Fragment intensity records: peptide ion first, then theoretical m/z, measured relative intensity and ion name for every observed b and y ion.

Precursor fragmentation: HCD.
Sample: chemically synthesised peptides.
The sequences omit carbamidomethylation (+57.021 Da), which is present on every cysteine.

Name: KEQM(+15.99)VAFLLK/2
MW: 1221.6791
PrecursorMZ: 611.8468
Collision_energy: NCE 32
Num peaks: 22
147.113 100 y1
258.145 11 b2
260.197 82 y2
316.657 6 b5(2+)
352.176 20 b6(2+)
373.281 23 y3
386.203 9 b3
425.710 9 b7(2+)
482.252 4 b8(2+)
483.278 2 y8(2+)
520.349 21 y4
533.239 5 b4
591.386 28 y5
632.307 15 b5
690.455 21 y6
703.344 36 b6
837.490 15 y7
850.413 76 b7
963.497 75 b8
965.549 28 y8
1076.581 28 b9
1094.591 34 y9

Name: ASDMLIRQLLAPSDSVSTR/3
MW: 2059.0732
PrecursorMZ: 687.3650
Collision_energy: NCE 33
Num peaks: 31
159.076 5 b2
175.119 5 y1
274.103 11 b3
276.167 1 y2
363.199 6 y3
394.210 1 b7(2+)
405.144 4 b4
424.709 48 y8(2+)
458.239 10 b8(2+)
460.228 4 y9(2+)
462.267 5 y4
514.781 5 b9(2+)
518.228 4 b5
549.299 26 y5
571.324 1 b10(2+)
664.326 16 y6
715.392 7 y13(2+)
751.358 36 y7
771.934 11 y14(2+)
787.413 8 b7
828.476 10 y15(2+)
848.411 100 y8
893.996 5 y16(2+)
915.472 21 b8
919.448 36 y9
951.509 10 y17(2+)
995.025 2 y18(2+)
1028.556 25 b9
1032.532 10 y10
1141.640 14 b10
1212.677 24 b11

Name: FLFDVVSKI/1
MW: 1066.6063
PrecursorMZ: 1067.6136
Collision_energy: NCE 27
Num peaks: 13
260.197 8 y2
261.160 20 b2
347.229 22 y3
408.228 6 b3
446.297 38 y4
523.255 63 b4
545.366 20 y5
622.324 100 b5
660.393 10 y6
721.392 45 b6
807.461 12 y7
808.424 18 b7
936.519 20 b8